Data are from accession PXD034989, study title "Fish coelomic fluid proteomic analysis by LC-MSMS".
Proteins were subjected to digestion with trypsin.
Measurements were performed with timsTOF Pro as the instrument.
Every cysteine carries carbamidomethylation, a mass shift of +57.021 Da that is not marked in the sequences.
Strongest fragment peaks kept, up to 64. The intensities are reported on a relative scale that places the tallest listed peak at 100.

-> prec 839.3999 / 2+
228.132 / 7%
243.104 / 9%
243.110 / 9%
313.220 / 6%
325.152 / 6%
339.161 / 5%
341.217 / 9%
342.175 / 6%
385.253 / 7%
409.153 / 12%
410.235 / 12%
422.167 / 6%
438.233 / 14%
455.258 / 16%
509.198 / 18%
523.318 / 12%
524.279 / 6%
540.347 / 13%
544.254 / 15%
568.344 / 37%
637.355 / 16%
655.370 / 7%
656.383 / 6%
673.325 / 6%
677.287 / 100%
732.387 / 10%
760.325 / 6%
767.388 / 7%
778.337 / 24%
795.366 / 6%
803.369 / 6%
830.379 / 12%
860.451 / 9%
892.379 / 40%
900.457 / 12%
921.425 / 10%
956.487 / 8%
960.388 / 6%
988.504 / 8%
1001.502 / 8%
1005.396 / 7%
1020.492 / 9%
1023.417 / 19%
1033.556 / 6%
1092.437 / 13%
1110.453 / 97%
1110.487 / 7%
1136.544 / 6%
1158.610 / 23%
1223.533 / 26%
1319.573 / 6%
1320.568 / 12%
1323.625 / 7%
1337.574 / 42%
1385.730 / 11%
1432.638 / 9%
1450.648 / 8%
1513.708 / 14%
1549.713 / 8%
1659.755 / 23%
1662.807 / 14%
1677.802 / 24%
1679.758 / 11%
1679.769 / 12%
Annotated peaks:
ion	m/z
y3 +CKD	422.167
y4 +S	509.198
y6 +PA	677.287
y7 +T	778.337
y8 +N	892.379
y9 +M	1023.417
y10 +S	1110.453
y11 +L	1223.533
y12 +N	1337.574
y13 +I	1450.648
y14 +V	1549.713
b3 +AGV	228.132
b4 +I	341.217
b5 +N	455.258
b6 +L	568.344
b7 +S	655.370
b9 +MN	900.457
b10 +T	1001.502
y7-H2O	760.325
y9-H2O	1005.396
y10-H2O	1092.437
y12-H2O	1319.573
y12-NH3	1320.568
y13-H2O	1432.638
y15-NH3++	795.366
b5-NH3	438.233
b7-H2O	637.355
a4	313.220
a6	540.347
p-H2O++	830.379
PASCK internal	544.254
Best candidate: AGVINLSMNTPASCKD, probability 0.99
Modified residues: only the fixed ones; Intensity explained: 65%; Cleavages seen: 11 of 15; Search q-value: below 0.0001